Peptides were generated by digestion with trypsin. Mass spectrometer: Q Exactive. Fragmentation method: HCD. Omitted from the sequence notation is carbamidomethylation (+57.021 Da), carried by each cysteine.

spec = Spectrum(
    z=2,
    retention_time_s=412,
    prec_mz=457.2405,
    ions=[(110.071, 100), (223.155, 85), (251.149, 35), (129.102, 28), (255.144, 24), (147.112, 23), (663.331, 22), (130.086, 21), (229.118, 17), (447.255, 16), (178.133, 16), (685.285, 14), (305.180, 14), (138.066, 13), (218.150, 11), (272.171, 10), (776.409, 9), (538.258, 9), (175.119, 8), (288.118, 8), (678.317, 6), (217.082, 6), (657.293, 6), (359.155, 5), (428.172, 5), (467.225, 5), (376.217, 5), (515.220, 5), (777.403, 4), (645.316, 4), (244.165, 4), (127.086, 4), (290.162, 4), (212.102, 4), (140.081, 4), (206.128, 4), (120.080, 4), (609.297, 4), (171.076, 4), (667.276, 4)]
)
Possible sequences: {"HITDAASAK": "99%"}
Modifications: none
Calculated monoisotopic mass: 912.4665 Da
Share of listed intensity explained: 72%
Cleavages seen: 7 of 8
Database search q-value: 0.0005
What each peak is:
110.071 H immonium
129.102 y(1)-H2O
130.086 y(1)-NH3
147.112 y(1)
217.082 internal TD
218.150 y(2)
223.155 a(2)
251.149 b(2)
288.118 internal TDA
305.180 y(3)
359.155 internal TDAA
376.217 y(4)
447.255 y(5)
467.225 b(4)
538.258 b(5)
609.297 b(6)
645.316 y(7)-H2O
663.331 y(7)
678.317 b(7)-H2O
776.409 y(8)